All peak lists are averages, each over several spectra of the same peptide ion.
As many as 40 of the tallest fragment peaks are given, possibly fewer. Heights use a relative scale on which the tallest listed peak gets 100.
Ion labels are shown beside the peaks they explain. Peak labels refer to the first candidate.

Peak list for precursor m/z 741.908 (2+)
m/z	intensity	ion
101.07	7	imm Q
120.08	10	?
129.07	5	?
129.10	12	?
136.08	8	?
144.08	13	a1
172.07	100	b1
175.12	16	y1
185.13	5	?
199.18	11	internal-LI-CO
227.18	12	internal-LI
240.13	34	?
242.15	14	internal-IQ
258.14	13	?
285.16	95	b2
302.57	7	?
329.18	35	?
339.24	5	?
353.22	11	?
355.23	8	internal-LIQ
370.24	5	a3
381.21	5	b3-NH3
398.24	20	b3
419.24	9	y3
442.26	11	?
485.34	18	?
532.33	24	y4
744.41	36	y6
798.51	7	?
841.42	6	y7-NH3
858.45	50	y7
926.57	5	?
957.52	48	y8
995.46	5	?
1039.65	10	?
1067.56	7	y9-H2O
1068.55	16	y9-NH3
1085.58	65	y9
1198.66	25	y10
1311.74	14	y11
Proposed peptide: [+43.0058]-QLIQVNPDILMR (firm)
Calculated mass: 1481.8024 Da
Intensity explained: 75%
Cleavages seen: 9 of 11
Protein's organism: Escherichia coli
Order not fixed by the main ion series: P7-D8, L10-M11

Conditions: Sample organism: Escherichia coli. MS/MS fragmentation: HCD.